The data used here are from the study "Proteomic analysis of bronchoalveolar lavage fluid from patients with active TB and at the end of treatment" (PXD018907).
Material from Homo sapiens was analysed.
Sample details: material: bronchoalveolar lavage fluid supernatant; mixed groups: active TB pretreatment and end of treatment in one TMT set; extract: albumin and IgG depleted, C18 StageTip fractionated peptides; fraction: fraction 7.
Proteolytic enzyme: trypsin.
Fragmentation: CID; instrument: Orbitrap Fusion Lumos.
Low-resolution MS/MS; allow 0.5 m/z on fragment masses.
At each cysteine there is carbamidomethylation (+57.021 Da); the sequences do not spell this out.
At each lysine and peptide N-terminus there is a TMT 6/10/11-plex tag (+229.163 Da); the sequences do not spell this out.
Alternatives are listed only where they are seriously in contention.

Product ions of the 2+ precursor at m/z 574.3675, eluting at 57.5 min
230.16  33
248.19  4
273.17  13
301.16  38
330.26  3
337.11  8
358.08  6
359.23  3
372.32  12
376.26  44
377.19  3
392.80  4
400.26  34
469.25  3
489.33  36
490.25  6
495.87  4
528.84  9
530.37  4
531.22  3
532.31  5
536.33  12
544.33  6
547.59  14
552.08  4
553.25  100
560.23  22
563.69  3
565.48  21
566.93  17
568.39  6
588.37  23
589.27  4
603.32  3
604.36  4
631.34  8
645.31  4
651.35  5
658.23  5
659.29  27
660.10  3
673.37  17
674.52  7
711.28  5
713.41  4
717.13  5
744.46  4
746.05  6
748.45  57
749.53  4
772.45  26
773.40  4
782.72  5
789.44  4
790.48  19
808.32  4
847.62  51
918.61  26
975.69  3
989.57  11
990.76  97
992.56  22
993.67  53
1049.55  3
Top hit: AGMAIVK [firm]
Formula: C46[13C]8H96N10[15N]2O12S; Theoretical neutral mass: 1146.7200 Da; Share of listed intensity explained: 34%; Neutral mass: 1146.720 Da; Termini: one end was not made by the enzyme; Order not shown by the fragments: none
Fragment assignments:
230.16  33 <?>
248.19  4 <?>
273.17  13 <a1>
301.16  38 <b1>
330.26  3 <?>
337.11  8 <?>
358.08  6 <?>
359.23  3 <?>
372.32  12 <?>
376.26  44 <y1>
377.19  3 <y1 M+1>
392.80  4 <?>
400.26  34 <?>
469.25  3 <?>
489.33  36 <b3>
490.25  6 <b3 M+1>
495.87  4 <?>
528.84  9 <?>
530.37  4 <?>
531.22  3 <?>
532.31  5 <a4>
536.33  12 <?>
544.33  6 <?>
547.59  14 <?>
552.08  4 <?>
553.25  100 <?>
560.23  22 <b4>
563.69  3 <?>
565.48  21 <p-H2O²⁺>
566.93  17 <?>
568.39  6 <?>
588.37  23 <y3>
589.27  4 <y3 M+1>
603.32  3 <?>
604.36  4 <?>
631.34  8 <?>
645.31  4 <?>
651.35  5 <?>
658.23  5 <?>
659.29  27 <?>
660.10  3 <?>
673.37  17 <b5>
674.52  7 <b5 M+1>
711.28  5 <?>
713.41  4 <?>
717.13  5 <?>
744.46  4 <a6>
746.05  6 <?>
748.45  57 <?>
749.53  4 <?>
772.45  26 <b6>
773.40  4 <?>
782.72  5 <?>
789.44  4 <?>
790.48  19 <y5>
808.32  4 <?>
847.62  51 <y6>
918.61  26 <?>
975.69  3 <?>
989.57  11 <?>
990.76  97 <?>
992.56  22 <?>
993.67  53 <?>
1049.55  3 <?>